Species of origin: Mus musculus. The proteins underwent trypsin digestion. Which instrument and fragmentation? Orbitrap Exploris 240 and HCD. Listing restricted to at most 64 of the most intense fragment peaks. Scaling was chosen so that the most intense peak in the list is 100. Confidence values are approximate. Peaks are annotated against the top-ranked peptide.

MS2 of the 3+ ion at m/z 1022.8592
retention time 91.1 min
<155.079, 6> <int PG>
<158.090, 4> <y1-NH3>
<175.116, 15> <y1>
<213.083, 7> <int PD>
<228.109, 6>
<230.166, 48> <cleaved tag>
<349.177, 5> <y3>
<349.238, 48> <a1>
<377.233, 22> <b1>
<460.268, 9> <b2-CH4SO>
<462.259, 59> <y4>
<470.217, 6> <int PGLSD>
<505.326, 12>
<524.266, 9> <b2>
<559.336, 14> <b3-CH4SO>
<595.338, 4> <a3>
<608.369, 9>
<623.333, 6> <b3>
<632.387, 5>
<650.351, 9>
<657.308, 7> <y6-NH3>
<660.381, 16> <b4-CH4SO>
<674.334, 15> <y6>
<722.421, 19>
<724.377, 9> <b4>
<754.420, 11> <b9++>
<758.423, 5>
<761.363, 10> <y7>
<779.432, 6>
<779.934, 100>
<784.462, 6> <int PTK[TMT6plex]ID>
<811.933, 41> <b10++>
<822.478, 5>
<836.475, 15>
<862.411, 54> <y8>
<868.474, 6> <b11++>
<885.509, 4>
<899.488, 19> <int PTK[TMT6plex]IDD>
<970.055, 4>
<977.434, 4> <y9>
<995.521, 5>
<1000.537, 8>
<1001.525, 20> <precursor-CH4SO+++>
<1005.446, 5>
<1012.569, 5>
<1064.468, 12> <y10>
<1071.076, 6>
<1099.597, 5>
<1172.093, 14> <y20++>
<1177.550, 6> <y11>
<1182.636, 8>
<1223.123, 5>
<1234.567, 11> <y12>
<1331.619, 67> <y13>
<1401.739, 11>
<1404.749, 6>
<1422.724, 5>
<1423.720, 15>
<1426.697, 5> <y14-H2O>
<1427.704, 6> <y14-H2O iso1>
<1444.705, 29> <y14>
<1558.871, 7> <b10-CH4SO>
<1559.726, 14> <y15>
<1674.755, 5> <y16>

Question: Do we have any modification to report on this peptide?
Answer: Yep: a TMT 6/10/11-plex tag on the N-terminus, oxidation on M2 and a TMT 6/10/11-plex tag on K7.

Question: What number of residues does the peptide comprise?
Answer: Length: 24 residues.

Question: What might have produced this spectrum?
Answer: [TMT6plex]-FM[Oxidation]VTPTK[TMT6plex]IDDIPGLSDTSPDLSSR
Confidence: 0.99

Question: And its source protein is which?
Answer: Solute carrier family 12 member 6 (Slc12a6, Q924N4), residues 15 to 38; the same sequence is also encoded elsewhere (other genes: 1).

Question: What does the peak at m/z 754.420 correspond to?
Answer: m/z 754.420, ion b9++, the first 9 residues (FMVTPTKID), charge 2+.

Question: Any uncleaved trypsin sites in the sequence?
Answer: No cut occurred after K7, so the count is 1.

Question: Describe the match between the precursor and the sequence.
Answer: The calculated m/z equals 1022.8738; accordingly, the error equals -14.3 ppm.